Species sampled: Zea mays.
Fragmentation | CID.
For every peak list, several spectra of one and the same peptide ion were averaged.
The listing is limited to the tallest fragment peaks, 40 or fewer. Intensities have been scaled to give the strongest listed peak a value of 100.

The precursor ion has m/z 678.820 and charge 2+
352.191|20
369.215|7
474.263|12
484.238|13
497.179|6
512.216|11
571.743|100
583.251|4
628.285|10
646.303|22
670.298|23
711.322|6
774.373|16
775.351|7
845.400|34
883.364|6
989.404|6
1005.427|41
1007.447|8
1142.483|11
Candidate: TLHC[Carbamidomethyl]AQGDEIGR
Confidence in the match: very strong, 99%
Molecular formula: C54H89N19O20S
Calculated mass: 1355.6252 Da
Ions assigned: 352.191 -> b3; 474.263 -> y4; 497.179 -> int HC[Carbamidomethyl]AQ; 512.216 -> b4; 571.743 -> y10 2+; 583.251 -> b5; 628.285 -> y11 2+; 646.303 -> y6; 670.298 -> parent-NH3 2+; 711.322 -> b6; 774.373 -> y7; 845.400 -> y8; 883.364 -> b8; 1005.427 -> y9; 1142.483 -> y10